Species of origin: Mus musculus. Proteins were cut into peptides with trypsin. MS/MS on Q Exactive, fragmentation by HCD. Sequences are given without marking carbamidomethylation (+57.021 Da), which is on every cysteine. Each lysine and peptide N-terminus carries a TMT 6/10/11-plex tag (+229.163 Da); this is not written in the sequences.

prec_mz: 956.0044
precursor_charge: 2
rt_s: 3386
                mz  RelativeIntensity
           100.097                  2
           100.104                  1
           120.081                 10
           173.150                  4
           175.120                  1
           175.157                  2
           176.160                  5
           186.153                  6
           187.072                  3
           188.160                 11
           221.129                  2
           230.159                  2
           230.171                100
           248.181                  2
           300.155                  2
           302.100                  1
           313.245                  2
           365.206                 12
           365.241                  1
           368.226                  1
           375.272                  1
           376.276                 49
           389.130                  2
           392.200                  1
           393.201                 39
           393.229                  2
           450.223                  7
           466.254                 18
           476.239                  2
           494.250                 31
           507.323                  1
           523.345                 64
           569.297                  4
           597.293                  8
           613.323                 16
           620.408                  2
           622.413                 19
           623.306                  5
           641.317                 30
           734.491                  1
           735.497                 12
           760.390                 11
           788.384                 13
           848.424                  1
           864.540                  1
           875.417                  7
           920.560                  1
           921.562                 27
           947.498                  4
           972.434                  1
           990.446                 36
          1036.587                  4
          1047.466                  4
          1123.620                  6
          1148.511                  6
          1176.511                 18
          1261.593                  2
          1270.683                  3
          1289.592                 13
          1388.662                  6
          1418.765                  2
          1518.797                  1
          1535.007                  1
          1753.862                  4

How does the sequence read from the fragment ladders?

Precursor record: m/z 956.0044 | charge 2+ | neutral mass 1909.994 Da.

y ions read from the C-terminal end; the starting point is water plus a proton (19.018):
y1 376.276: +357.258 = K(+229.16)
y2 523.345: +147.069 = F
y3 622.413: +99.068 = V
y4 735.497: +113.084 = L/I
y5 864.540: +129.043 = E
y6 921.562: +57.022 = G
y7 1036.587: +115.025 = D
y8 1123.620: +87.033 = S
y9 1270.683: +147.063 = F
y11 1518.797: +248.114 = a gap (could be F + T, in either order)
Remainder from the last y ion to MH+: 392.20 = M(+31.99) with the terminal +229.16

b ladder (N-terminus first), start = proton (1.007):
b1 393.201: +392.194 = M(+31.99) with the terminal +229.16
b2 494.250: +101.049 = T
b3 641.317: +147.067 = F
b4 788.384: +147.067 = F
b5 875.417: +87.033 = S
b6 990.446: +115.029 = D
b7 1047.466: +57.020 = G
b8 1176.511: +129.045 = E
b9 1289.592: +113.081 = L/I
b10 1388.662: +99.070 = V
Whole peptide (MH+, less water) minus the last b ion: 504.33 = a gap (could be F + K(+229.16), in either order)

The sequence assigned to this spectrum is M[+31.9898]TFFSDGELVFK, and its computed mass is 1909.990 Da. The steps do not tell L from I, so the letters chosen there are not shown by the ladders.

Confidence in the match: high, 90%
Ion assignments: [(120.081, "imm. F"), (187.072, "internal GE"), (230.171, "tag ion"), (300.155, "internal GEL"), (302.100, "internal DGE"), (365.206, "a1"), (376.276, "y1"), (389.130, "internal SDGE"), (393.201, "b1"), (466.254, "a2"), (476.239, "b2-H2O"), (494.250, "b2"), (523.345, "y2"), (613.323, "a3"), (622.413, "y3"), (623.306, "b3-H2O"), (641.317, "b3"), (735.497, "y4"), (760.390, "a4"), (788.384, "b4"), (864.540, "y5"), (875.417, "b5"), (921.562, "y6"), (947.498, "p-NH3++"), (972.434, "b6-H2O"), (990.446, "b6"), (1036.587, "y7"), (1047.466, "b7"), (1123.620, "y8"), (1148.511, "a8"), (1176.511, "b8"), (1261.593, "a9"), (1270.683, "y9"), (1289.592, "b9"), (1388.662, "b10"), (1518.797, "y11")]